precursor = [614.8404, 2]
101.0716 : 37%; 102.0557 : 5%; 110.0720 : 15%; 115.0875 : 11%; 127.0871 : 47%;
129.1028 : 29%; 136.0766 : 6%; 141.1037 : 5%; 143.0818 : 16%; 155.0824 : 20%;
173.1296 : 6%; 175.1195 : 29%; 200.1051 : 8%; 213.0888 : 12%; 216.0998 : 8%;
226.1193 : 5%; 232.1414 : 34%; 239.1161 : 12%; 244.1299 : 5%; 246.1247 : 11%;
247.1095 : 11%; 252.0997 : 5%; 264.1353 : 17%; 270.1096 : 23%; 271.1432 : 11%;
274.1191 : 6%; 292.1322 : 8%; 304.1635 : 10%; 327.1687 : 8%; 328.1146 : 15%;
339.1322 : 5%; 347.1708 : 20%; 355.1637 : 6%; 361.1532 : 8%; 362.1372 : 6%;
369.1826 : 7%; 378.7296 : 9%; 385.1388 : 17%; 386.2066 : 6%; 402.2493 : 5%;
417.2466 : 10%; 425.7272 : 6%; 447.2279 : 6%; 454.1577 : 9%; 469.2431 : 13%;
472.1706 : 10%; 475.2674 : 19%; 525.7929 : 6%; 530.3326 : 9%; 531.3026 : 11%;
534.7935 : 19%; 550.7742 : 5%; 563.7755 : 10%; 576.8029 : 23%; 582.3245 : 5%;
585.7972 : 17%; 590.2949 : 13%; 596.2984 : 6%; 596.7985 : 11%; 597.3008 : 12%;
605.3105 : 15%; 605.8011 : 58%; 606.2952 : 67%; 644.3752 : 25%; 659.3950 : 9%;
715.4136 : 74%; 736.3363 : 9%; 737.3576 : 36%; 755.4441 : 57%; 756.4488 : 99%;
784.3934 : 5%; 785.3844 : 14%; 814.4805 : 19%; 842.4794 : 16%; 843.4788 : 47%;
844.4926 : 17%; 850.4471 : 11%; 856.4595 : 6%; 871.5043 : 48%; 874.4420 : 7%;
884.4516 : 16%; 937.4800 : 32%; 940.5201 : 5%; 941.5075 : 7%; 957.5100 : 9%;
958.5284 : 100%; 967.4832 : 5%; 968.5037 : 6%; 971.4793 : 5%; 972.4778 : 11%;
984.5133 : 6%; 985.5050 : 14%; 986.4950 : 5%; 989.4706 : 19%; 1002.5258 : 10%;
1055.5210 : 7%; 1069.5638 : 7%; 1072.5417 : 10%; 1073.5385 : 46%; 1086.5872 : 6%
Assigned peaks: 175.1195 is y1 +R, 402.2493 is y3 +NI, 644.3752 is y5 +LE, 715.4136 is y6 +A, 814.4805 is y7 +V, 871.5043 is y8 +G, 958.5284 is y9 +S, 1086.5872 is y10 +Q, 143.0818 is b2 +AA, 271.1432 is b3 +Q, 940.5201 is y9-18, 941.5075 is y9-17, 1069.5638 is y10-17, 534.7935 is y10-18^2, 115.0875 is a2, 226.1193 is SGV-18 internal, 244.1299 is SGV internal, 101.0716 is immonium Q, 102.0557 is immonium E
Peptide call: AAQSGVALENIR, 99%
PTMs: none
Calculated monoisotopic mass: 1227.6571 Da
Intensity explained: 25%
Source protein: TolC family protein (C3Y92_03615, A0A4P6HMP2)
Neutral mass: 1227.666 Da
Residues whose order the peaks leave open: L8-E9, N10-I11
Probably co-isolated: GPDDSPQLLER, 2+, precursor 613.81. Ions: 155.0824 is b2, 270.1096 is b3, 304.1635 is y2, 385.1388 is b4, 417.2466 is y3, 472.1706 is b5, 530.3326 is y4, 755.4441 is y6, 842.4794 is y7, 957.5100 is y8

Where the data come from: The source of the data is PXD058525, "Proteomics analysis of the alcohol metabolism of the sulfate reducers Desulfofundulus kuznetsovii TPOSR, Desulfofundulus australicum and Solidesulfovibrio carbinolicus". Sample conditions: material: cells; genotype: wild type; treatment: electron donor: methanol; dose: 20 mM; medium: sulfate basal medium with cobalt and vitamin B12; time: mid-exponential phase. Protease used: trypsin. Acquisition: HCD on Orbitrap Exploris 480.